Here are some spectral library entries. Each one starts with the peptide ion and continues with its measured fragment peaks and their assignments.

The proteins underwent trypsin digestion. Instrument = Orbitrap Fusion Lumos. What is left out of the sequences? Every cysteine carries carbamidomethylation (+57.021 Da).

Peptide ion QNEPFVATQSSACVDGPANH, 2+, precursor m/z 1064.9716
110.07 109 immonium H
120.08 99 immonium F
156.08 250 y1
217.13 436 internal PF-CO
225.10 176 b2-H2O
226.08 239 b2-NH3
227.10 94 internal EP
243.11 266 b2
245.13 385 internal PF
270.12 186 y2
316.20 98
338.10 132
340.16 83 internal GPAN
344.20 275 internal PFV
354.14 255 b3-H2O
355.12 167 b3-NH3
372.15 306 b3
415.24 134 internal PFVA
435.15 166
438.21 247 y4
452.18 307 b4-NH3
477.22 99
478.20 251 y5-NH3
495.23 999 y5
571.25 223
593.23 113 y6-NH3
599.24 280 b5-NH3
610.25 346 y6
698.32 117 b6-NH3
709.33 132 y7
852.33 99 y8-NH3
869.36 209 y8
940.39 147 y9
1027.42 184 y10
1097.43 101 y11-NH3
1114.45 247 y11
1225.49 180 y12-NH3
1343.56 133 y13
1396.58 119 y14-H2O
1414.60 333 y14
Estimated probability: 0.99

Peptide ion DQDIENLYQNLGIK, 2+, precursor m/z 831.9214
110.07 65
129.10 75 y1-H2O
133.06 182
147.11 100 y1
178.21 123
201.12 127
209.05 53
226.08 72 b2-H2O
227.07 151 b2-NH3
228.13 87 internal NL
244.09 449 b2
260.20 55 y2
284.12 60
292.13 95 internal YQ
317.22 210 y3
324.08 108
339.17 59
341.11 58 b3-H2O
342.09 273 b3-NH3
357.18 126 internal QDI
359.12 999 b3
406.17 68 internal YQN
430.30 126 y4
444.21 54 a4
472.21 106 b4
527.32 60 y5-NH3
544.34 257 y5
576.28 52
601.25 63 b5
655.38 133 y6-NH3
672.41 246 y6
835.47 528 y7
948.55 121 y8
949.58 52
1046.56 64
1062.59 320 y9
1174.62 78 y10-NH3
1191.64 474 y10
1304.72 82 y11
1419.73 64 y12
Estimated probability: 0.99

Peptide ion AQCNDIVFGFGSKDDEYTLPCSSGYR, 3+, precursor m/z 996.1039
120.08 32 immonium F
129.10 48
133.04 43 immonium C(cam)
166.05 30
175.12 44 y1
183.08 80 b2-NH3
200.10 119 b2
275.08 42 internal CN
343.16 38 internal NDI
360.14 36 b3
373.08 33
390.11 222 internal CND
413.68 52 y7++
458.17 30
475.20 38
482.23 35 y4
501.14 63
503.19 62 internal CNDI
569.27 66 y5
572.18 51 b5-NH3
589.20 36 b5
614.23 29
657.27 30
729.30 91 y6
766.32 35
809.32 66 y7-NH3
826.35 999 y7
939.43 177 y8
953.42 31
1040.48 214 y9
1082.45 28
1203.54 127 y10
1314.58 49 y11-H2O
1332.59 86 y11
1447.61 74 y12
1562.64 86 y13
1981.87 28 y17
2038.88 61 y18
2185.95 115 y19
2787.20 43 y24
Estimated probability: 0.99